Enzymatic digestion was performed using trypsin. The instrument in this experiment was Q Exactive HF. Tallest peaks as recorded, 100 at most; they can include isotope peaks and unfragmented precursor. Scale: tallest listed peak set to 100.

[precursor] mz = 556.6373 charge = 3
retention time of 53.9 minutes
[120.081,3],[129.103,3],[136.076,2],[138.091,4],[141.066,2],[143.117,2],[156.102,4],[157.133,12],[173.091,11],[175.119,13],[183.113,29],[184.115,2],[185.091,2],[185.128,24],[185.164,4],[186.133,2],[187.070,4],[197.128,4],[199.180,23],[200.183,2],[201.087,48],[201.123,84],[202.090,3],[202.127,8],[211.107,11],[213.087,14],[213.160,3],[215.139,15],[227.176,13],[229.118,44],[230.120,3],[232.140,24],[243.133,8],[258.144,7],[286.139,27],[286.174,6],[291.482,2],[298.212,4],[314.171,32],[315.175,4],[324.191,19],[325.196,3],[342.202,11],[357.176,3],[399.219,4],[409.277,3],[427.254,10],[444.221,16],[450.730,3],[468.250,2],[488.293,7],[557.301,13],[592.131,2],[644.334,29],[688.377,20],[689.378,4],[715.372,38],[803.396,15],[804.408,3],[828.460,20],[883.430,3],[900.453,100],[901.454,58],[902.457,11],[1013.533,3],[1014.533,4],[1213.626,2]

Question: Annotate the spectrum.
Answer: int. LA-CO (157.133); int. AE-CO (173.091); y1 (175.119); int. PD-CO (185.091); int. LA (185.128); int. VL-CO (185.164); int. LA M+1 (186.133); int. DA (187.070); int. LL-CO (199.180); int. LL-CO M+1 (200.183); int. AE (201.087); a2 (201.123); int. AE M+1 (202.090); a2 M+1 (202.127); b2-H2O (211.107); int. PD (213.087); int. VL (213.160); int. EI-CO (215.139); int. LL (227.176); b2 (229.118); b2 M+1 (230.120); int. EI (243.133); int. LLA (298.212); int. LAE (314.171); int. LAE M+1 (315.175); b3-H2O (324.191); b3-H2O M+1 (325.196); b3 (342.202); int. LLAE (427.254); y8^2 (450.730); y4 (488.293); y6 (688.377); y6 M+1 (689.378); y7 (803.396); y8-NH3 (883.430); y8 (900.453); y8 M+1 (901.454); y8 M+2 (902.457); y9 (1013.533); y9 M+1 (1014.533); y11 (1213.626)

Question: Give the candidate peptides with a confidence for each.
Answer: EVLLAEIPDAEQGKR
Probability: 99%

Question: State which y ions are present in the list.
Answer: y1, y4, y6, y7, y8, y9 and y11.